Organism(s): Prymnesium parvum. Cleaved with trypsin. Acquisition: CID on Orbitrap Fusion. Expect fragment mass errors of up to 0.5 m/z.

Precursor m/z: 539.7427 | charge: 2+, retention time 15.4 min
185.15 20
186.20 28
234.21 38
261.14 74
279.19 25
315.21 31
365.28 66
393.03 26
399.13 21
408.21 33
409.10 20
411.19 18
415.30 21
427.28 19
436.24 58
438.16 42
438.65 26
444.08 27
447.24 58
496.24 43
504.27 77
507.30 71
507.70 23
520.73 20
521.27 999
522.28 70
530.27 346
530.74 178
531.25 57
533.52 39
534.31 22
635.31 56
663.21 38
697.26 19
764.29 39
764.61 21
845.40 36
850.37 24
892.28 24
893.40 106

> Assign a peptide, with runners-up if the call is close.
* ANEEQAAMSK | 99%

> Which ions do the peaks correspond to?
186.20 b2
234.21 y2
315.21 b3
365.28 y3
427.28 b4-NH3
436.24 y4
444.08 b4
447.24 y8++
504.27 y9++
507.30 y5
530.27 prec-H2O++
635.31 y6
697.26 b7-NH3
845.40 b8
893.40 y8